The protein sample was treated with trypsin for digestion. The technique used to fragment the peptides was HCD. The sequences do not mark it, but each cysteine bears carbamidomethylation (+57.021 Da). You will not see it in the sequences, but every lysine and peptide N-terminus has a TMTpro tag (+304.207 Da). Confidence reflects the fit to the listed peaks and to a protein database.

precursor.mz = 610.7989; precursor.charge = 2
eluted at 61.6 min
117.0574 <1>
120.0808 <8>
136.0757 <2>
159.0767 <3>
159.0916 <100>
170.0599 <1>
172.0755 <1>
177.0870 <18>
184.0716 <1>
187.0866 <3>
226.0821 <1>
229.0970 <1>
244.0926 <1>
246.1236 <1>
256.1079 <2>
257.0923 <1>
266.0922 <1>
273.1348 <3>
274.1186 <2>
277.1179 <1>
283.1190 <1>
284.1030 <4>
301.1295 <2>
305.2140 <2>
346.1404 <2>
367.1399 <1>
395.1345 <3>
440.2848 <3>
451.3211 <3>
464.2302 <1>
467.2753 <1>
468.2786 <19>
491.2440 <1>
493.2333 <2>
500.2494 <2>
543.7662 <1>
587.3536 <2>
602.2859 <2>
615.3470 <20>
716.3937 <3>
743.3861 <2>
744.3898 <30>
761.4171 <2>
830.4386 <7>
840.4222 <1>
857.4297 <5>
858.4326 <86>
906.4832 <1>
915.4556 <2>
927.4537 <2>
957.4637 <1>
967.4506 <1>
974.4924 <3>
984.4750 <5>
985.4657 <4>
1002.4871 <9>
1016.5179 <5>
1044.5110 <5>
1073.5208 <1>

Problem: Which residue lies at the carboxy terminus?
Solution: Alanine, symbol A.

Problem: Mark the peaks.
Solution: immonium F 120.0808, immonium Y 136.0757, y2-H2O 159.0767, immonium W 159.0916, y2 177.0870, internal EN-H2O 226.0821, internal EN 244.0926, internal WS-CO 246.1236, internal WS-H2O 256.1079, internal NW-CO 273.1348, internal WS 274.1186, internal FE 277.1179, internal NW 301.1295, whole tag 305.2140, a1 440.2848, b1 468.2786, a2 587.3536, parent-NH3++ 602.2859, b2 615.3470, a3 716.3937, b3 744.3898, a4 830.4386, b4-H2O 840.4222, b4 858.4326, a5 1016.5179, b5 1044.5110

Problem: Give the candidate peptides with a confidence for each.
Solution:
1) YFENWSA, strong

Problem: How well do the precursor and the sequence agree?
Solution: Theoretical m/z = 610.7990, thus error = -0.1 ppm.